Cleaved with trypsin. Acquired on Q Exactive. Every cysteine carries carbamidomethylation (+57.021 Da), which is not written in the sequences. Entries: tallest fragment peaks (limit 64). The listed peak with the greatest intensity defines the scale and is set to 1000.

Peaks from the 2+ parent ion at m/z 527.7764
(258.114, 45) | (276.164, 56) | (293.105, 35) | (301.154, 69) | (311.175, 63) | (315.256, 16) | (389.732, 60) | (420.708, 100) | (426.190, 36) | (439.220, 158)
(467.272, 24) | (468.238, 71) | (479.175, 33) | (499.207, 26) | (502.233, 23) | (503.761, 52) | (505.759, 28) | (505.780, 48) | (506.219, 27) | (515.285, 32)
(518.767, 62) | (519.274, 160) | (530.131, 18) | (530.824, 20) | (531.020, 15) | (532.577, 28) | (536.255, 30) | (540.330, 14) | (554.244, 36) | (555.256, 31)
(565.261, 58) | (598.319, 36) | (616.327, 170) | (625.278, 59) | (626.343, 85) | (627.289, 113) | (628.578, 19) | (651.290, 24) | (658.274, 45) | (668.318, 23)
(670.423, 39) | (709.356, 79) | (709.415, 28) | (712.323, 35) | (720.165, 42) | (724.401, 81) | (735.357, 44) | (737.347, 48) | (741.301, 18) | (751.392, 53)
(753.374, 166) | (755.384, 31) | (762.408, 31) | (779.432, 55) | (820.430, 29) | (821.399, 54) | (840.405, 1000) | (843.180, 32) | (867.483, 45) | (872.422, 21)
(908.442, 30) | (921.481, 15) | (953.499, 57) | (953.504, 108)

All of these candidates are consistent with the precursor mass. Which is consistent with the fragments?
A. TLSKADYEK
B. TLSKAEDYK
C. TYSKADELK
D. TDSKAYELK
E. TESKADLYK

A fits best.

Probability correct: 0.99
Peak assignments: y7++ (420.71) | y3 (439.22) | y8-H2O++ (468.24) | int. ADYE (479.18) | p-H2O++ (518.77) | y4 (554.24) | b6-H2O (598.32) | b6 (616.33) | y5 (625.28) | y6-H2O (735.36) | y6 (753.37) | y7 (840.41) | b8 (908.44) | y8 (953.50)